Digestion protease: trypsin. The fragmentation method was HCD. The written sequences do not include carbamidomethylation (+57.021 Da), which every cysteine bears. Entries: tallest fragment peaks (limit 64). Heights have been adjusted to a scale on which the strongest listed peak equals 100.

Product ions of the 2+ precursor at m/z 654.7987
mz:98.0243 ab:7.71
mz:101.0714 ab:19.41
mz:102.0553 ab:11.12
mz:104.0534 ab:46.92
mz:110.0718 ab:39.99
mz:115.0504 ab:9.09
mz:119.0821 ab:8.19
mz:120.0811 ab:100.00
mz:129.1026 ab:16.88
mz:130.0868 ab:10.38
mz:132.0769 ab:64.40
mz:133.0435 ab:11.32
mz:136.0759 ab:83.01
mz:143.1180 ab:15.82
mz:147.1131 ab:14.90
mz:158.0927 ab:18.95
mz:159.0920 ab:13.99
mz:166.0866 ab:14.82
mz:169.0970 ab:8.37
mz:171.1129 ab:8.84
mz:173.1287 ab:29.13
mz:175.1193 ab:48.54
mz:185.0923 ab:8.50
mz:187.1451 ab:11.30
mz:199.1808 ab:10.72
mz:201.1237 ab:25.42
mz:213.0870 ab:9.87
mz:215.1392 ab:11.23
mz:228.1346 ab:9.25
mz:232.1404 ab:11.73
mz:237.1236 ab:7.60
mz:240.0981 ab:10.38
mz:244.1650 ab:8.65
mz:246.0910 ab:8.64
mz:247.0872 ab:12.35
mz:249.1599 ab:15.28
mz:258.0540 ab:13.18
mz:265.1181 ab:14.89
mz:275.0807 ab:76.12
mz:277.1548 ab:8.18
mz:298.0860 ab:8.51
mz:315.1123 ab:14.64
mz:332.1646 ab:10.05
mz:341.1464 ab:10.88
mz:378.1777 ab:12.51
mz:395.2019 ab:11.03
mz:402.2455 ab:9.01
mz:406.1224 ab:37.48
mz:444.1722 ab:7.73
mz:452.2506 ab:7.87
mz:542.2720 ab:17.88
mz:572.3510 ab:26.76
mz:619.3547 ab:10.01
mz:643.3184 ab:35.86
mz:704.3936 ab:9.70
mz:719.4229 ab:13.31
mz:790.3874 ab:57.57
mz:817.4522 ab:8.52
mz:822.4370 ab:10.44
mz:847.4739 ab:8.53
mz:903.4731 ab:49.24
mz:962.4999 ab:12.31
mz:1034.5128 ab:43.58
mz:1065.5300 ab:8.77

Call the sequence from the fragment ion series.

Precursor m/z = 654.7987, charge = 2+, neutral mass = 1307.583 Da.

Reading the y ions from the C-terminus, with water plus a proton (19.018) as the start:
y1 175.1193: +156.1015 = R
y2 232.1404: +57.0211 = G
y3 395.2019: +163.0615 = Y
y4 542.2720: +147.0701 = F
y5 643.3184: +101.0464 = T
y6 790.3874: +147.0690 = F
y7 903.4731: +113.0857 = L/I
y8 1034.5128: +131.0397 = M
Remaining mass between the last y ion and MH+: 274.08 = a gap (could be C(+57.02) + N, in either order)

We read the b series from the N-terminus, starting from a proton (1.007):
b2 275.0807: +274.0734 = a gap (could be C(+57.02) + N, in either order)
b3 406.1224: +131.0417 = M

That gives [gap 274.0734]MLFTFYGR; these steps do not settle the rest. I and L are not distinguished.

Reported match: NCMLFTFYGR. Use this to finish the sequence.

NC(cam) weighs 274.074, for the gap of 274.0734.
The peptide's calculated mass is 1307.579 Da.

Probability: 99%
Identified fragments: [(104.0534, "imm M"), (120.0811, "imm F"), (133.0435, "imm C(cam)"), (136.0759, "imm Y"), (158.0927, "y1-NH3"), (175.1193, "y1"), (232.1404, "y2"), (247.0872, "a2"), (258.0540, "b2-NH3"), (275.0807, "b2"), (378.1777, "y3-NH3"), (395.2019, "y3"), (406.1224, "b3"), (542.2720, "y4"), (643.3184, "y5"), (790.3874, "y6"), (903.4731, "y7"), (1034.5128, "y8")]